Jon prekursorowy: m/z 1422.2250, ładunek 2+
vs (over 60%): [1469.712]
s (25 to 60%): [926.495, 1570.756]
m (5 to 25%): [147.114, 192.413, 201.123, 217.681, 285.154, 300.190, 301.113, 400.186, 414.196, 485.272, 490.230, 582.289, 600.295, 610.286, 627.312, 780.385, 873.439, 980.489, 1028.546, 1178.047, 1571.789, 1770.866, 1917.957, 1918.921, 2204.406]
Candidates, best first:
1. SLVGQDLNVFSITPYTQSLEDEFIK (90%)
Mods: none; Elemental formula: C129H199N29O43; Calculated monoisotopic mass: 2842.4277 Da; Precursor error: +2.7 ppm; Bonds covered: 11 of 24; Source protein: Uncharacterized ABC transporter ATP-binding protein YdbJ (ydbJ, P96605); Position in protein: 271-295; Protein's organism: Bacillus subtilis; Stretches of unproven order: S1-L2, G4-Q5, L7-V9, S11-I12, P14-Q17, S18-L19, E20-I24
Interpreted peaks: y1 147.114 | b2 201.123 | int VGQ 285.154 | b3 300.190 | int GQD 301.113 | int GQDL 414.196 | b5 485.272 | int PYTQ 490.230 | b6-H2O 582.289 | b6 600.295 | y6 780.385 | b9 926.495 | y8 980.489 | y12 1469.712 | y13 1570.756 | y15 1770.866 | y16 1917.957

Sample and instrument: Sample origin: Bacillus subtilis subsp. subtilis str. 168. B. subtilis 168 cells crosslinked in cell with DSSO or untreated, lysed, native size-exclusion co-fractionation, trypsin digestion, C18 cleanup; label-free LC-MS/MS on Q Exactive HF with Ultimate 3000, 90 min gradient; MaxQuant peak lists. Sample details: strain: 168. Peptides were generated by digestion with trypsin.